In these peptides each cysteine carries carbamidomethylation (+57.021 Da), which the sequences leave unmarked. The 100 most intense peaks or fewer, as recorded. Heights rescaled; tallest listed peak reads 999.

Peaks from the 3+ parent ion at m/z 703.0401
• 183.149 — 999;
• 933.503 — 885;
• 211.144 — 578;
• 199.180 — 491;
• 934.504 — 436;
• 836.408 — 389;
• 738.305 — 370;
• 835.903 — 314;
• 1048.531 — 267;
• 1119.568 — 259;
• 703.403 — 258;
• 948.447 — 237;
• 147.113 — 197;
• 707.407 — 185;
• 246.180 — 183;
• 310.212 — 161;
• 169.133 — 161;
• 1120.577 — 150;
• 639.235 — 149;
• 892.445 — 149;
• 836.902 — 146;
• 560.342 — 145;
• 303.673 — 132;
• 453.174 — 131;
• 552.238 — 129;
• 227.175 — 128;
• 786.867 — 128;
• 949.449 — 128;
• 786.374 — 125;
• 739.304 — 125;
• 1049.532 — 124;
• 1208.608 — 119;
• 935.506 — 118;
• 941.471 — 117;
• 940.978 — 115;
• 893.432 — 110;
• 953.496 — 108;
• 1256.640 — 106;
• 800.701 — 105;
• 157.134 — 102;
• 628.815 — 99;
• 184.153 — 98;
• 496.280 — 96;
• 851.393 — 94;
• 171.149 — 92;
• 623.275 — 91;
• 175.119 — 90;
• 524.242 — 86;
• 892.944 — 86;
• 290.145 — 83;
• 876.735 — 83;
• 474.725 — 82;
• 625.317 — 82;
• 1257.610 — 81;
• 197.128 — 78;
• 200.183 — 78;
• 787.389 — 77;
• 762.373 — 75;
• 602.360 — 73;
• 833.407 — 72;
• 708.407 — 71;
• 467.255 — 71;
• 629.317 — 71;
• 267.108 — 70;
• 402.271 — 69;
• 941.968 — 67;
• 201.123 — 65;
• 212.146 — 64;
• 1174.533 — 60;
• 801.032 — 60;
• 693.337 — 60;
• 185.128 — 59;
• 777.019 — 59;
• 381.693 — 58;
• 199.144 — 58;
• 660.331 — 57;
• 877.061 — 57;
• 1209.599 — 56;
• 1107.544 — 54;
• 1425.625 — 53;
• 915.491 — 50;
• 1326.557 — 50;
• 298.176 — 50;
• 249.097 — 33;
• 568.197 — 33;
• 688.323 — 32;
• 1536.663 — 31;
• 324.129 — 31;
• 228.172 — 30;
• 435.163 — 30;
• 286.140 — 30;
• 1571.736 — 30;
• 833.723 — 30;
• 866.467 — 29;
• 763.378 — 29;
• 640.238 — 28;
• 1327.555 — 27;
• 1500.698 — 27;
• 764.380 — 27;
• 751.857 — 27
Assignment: LIPIVADEHADPEFGTGVVK - 0.99
Molecular formula: C96H151N23O30
Error: -0.6 ppm
Bond coverage: 15 of 19
Source protein: Valine--tRNA ligase (valS, Q8DSL1)
Measured neutral mass: 2106.098 Da
Stretches of unproven order: P12-E13, G15-T16, G17-V18
Identified fragments:
| m/z | ion |
|---|---|
| 147.113 | y1 |
| 199.180 | a2 |
| 200.183 | a2 13C |
| 227.175 | b2 |
| 228.172 | y2-18 |
| 246.180 | y2 |
| 286.140 | int VAD |
| 310.212 | int PIV |
| 324.129 | int HAD |
| 402.271 | y4 |
| 453.174 | int ADEH |
| 467.255 | y9(2+) |
| 496.280 | int PIVAD |
| 560.342 | y6 |
| 625.317 | int PIVADE |
| 628.815 | y12(2+) |
| 629.317 | y12(2+) 13C |
| 693.337 | y13(2+) |
| 707.407 | y7 |
| 708.407 | y7 13C |
| 786.374 | y15(2+) |
| 835.903 | y16(2+) |
| 836.408 | y16(2+) 13C |
| 836.902 | y16(2+) 13C2 |
| 892.445 | y17(2+) |
| 892.944 | y17(2+) 13C |
| 915.491 | y9-18 |
| 933.503 | y9 |
| 934.504 | y9 13C |
| 935.506 | y9 13C2 |
| 940.978 | y18(2+) |
| 1048.531 | y10 |
| 1049.532 | y10 13C |
| 1119.568 | y11 |
| 1120.577 | y11 13C |
| 1256.640 | y12 |
| 1500.698 | y14 |
| 1571.736 | y15 |

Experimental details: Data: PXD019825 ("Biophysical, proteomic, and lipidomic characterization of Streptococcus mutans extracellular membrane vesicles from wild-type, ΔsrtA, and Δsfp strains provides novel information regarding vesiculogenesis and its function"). The biological source of the sample is Streptococcus mutans serotype C. Experimental condition: material: cytoplasmic membrane; medium: Terleckyj defined medium; genotype: wild type. Digest: trypsin. Measurements were performed with Q Exactive HF as the instrument.